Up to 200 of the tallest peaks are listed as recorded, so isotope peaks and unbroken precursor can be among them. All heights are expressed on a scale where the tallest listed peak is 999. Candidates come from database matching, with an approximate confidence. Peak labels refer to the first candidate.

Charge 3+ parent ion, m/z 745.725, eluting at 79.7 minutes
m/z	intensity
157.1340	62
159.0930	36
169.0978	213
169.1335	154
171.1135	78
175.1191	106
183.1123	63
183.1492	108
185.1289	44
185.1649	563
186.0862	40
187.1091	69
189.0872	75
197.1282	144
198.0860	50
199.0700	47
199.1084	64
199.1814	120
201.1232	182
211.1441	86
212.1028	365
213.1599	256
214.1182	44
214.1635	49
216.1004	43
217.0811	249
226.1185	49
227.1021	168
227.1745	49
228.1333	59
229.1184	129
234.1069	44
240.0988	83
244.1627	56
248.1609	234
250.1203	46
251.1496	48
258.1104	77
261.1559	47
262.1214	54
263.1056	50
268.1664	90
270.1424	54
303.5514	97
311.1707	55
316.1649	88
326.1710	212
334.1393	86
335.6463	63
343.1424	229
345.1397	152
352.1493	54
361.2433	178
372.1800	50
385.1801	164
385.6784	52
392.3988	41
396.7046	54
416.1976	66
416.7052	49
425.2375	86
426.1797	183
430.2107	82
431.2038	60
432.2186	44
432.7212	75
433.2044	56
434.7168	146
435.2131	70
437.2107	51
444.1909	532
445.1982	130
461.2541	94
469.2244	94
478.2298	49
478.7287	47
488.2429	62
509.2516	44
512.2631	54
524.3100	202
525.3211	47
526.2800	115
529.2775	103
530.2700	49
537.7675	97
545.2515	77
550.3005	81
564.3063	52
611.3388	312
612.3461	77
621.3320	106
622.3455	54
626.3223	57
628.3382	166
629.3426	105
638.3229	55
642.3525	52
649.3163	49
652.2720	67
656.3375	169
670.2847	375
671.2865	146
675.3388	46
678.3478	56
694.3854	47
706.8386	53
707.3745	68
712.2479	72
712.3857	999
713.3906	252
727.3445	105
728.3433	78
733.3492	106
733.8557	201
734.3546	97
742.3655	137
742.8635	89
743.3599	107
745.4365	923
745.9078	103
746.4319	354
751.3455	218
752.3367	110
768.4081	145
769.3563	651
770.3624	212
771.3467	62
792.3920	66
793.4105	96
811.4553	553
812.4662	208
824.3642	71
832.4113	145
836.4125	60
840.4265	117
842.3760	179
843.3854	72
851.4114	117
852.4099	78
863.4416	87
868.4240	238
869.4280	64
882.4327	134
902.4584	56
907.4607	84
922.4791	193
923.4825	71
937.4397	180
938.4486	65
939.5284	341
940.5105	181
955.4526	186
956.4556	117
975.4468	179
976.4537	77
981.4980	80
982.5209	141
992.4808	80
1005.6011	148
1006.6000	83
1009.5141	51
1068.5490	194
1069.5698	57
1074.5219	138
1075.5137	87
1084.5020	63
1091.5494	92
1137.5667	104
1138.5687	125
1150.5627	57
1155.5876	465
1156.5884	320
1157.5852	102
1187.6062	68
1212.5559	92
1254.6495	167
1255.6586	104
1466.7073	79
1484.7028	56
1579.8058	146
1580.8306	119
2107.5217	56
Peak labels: 248.1609 y2; 361.2433 y3; 524.3100 y4; 611.3388 y5; 712.3857 y6; 811.4553 y7; 939.5284 y8; 1068.5490 y9; 1155.5876 y10; 1254.6495 y11; 1579.8058 y14; 213.1599 b2; 656.3375 b6; 882.4327 b8; 981.4980 b9; 694.3854 y6-18; 922.4791 y8-17; 461.2541 y8-18^2+; 1137.5667 y10-18; 1138.5687 y10-17; 832.4113 y15-17^2+; 638.3229 b6-18; 1150.5627 b11-17; 185.1649 a2; 311.1707 int. VPN; 326.1710 int. PEV; 334.1393 int. TSY-18; 343.1424 int. PNM; 345.1397 int. SEQ; 352.1493 int. TSY; 425.2375 int. PEVV; 444.1909 int. PNMT; 670.2847 int. PNMTPE; 214.1635 b2 isotope; 445.1982 int. PNMT isotope; 612.3461 y5 isotope; 671.2865 int. PNMTPE isotope; 713.3906 y6 isotope; 923.4825 y8-17 isotope; 1156.5884 y10 isotope; 1157.5852 y10 2nd isotope; 1255.6586 y11 isotope
Best candidate: LVPNMTPEVVSEQVTSYLTK - almost certain
Modified residues: none
Chemical formula: C99H163N23O33S
Calculated monoisotopic mass: 2234.1504 Da
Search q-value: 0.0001
Source protein: Cytosolic non-specific dipeptidase (CNDP2, Q3ZC84)
Observed mass: 2234.153 Da

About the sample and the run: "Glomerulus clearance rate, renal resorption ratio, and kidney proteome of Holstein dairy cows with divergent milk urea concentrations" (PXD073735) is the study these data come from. In terms of species, the sample is from Bos taurus. The digestion used trypsin. Recorded on Q Exactive HF.